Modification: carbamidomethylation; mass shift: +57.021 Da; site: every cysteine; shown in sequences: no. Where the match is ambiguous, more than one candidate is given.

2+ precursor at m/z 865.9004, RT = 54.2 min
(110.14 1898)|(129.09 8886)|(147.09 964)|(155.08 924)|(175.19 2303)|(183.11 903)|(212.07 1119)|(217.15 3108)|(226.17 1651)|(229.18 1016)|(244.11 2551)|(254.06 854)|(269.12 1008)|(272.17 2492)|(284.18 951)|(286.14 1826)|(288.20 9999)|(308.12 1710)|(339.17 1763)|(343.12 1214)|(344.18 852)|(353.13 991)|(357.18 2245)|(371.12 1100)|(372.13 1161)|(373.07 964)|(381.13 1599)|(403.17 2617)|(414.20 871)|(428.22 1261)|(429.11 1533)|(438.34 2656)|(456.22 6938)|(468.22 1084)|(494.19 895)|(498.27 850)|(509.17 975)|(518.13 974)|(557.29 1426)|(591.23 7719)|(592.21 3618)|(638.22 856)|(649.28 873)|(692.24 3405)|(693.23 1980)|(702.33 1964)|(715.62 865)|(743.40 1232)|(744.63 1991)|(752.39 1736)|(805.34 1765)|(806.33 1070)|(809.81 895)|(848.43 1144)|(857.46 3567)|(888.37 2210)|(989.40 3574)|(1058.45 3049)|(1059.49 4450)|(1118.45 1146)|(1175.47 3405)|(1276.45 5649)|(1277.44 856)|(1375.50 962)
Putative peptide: GGEHQEAELLEEAYR
Certainty: high
Molecular formula: C73H111N21O28 | Calculated mass: 1729.7907 Da | Mass error: -2.6 ppm | Bonds covered: 5 of 14 | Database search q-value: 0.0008 | Order taken from the database: G1-E3, A7-Y14
Explained peaks: b7-NH3 (692.24); b11-H2O (1175.47); b3 (244.11); y1 (175.19); y12++ (744.63); b7-NH3 iso1 (693.23); immonium H (110.14); b3-H2O (226.17); b4 (381.13); a4 (353.13); b5 (509.17); b13-H2O (1375.50); y5-H2O (649.28); b6 (638.22)

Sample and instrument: The sample analysed here came from Salmonella phage SPN3US. Experimental condition: material: cells; medium: M9CA medium with glucose. Protease used: trypsin. Mass spectrometer: Orbitrap Fusion Lumos. The fragment scans are low resolution (about ±0.5 m/z).